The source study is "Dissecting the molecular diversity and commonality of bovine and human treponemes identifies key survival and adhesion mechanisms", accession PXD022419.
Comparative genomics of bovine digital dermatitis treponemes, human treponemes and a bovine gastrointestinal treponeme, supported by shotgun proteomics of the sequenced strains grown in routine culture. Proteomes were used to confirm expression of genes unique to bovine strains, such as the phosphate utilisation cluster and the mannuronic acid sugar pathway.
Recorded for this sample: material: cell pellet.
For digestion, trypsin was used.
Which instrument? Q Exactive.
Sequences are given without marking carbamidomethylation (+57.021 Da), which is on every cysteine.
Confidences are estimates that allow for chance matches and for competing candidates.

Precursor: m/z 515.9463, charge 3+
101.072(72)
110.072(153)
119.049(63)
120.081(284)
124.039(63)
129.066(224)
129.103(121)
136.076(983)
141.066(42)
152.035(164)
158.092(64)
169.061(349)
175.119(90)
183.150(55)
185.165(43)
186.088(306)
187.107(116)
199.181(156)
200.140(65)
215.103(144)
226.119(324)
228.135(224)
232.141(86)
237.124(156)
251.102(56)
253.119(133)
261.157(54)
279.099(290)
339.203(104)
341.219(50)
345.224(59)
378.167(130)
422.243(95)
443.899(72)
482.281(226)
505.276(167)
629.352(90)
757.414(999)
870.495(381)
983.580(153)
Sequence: GQYDVLIGAFHLGR (99%)
Mods: none | Elemental formula: C71H108N20O19 | Mass error: +4.6 ppm | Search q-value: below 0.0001 | From protein: 2',3'-cyclic-nucleotide 2'-phosphodiesterase/3'-nucleotidase (HMPREF9195_00555, A0AA87TFS9) | Measured neutral mass: 1544.817 Da | Residues whose order the peaks leave open: G1-Q2, Y3-V5, G8-A9
Fragment annotation:
ion	m/z
y1	175.12
y2	232.14
y3	345.22
y4	482.28
y5	629.35
y7	757.41
y8	870.50
y9	983.58
b2	186.09
b2-NH3	169.06
a2	158.09
internal GA	129.07
internal DV-CO	187.11
internal DV	215.10
internal YD-CO	251.10
internal YD	279.10
internal YDV	378.17
Q immonium	101.07
H immonium	110.07
F immonium	120.08
Y immonium	136.08